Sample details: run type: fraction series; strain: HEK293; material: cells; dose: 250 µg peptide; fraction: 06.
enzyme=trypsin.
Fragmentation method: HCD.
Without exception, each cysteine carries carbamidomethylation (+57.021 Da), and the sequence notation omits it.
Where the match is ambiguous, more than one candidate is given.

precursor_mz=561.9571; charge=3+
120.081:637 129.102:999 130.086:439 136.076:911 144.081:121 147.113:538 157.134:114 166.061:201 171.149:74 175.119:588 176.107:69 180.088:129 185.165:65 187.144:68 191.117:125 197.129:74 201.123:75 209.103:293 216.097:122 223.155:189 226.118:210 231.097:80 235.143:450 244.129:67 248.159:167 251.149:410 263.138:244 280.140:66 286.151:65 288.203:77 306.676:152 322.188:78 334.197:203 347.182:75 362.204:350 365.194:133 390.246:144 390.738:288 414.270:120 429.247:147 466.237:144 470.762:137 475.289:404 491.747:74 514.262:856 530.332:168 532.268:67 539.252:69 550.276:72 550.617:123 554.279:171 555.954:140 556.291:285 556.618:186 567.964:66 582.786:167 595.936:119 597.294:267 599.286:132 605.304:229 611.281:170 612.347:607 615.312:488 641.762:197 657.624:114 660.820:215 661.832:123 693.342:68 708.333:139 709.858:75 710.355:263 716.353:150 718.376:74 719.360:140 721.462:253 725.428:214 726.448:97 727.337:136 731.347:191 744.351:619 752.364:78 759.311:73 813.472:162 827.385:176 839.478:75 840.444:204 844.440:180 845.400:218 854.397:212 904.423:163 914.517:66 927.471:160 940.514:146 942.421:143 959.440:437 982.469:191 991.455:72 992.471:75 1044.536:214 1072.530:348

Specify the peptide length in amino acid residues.
14 residues long.

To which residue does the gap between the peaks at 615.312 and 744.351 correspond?
Gap 129.039: glutamate (E), residue mass 129.043.

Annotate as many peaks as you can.
y1 +K 147.113
y2 +T 248.159
y3 +N 362.204
y4 +L 475.289
y5 +H 612.347
y5^2 306.676
y6 +L 725.428
y7 +N 839.478
y8 +T 940.514
y8^2 470.762
b2 +RQ(+0.98) 286.151
b4 +LD 514.262
b5 +T 615.312
b6 +E 744.351
b7 +T 845.400
b8 +N 959.440
b9 +L 1072.530
b10^2 +H 605.304
b11^2 +L 661.832
y1-H2O 129.102
y1-NH3 130.086
b3-H2O^2 191.117
b5-H2O 597.294
b6-NH3 727.337
b7-H2O 827.385
b8-NH3 942.421
b12-H2O^2 709.858
b12-NH3^2 710.355
a6 716.353
a9 1044.536
precursor-H2O^3 555.954
precursor-NH3^3 556.291
internal-NLH 365.194
internal-TNLH 466.237

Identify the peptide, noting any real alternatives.
RQ(+0.98)LDTETNLHLNTK
Est. probability: 0.99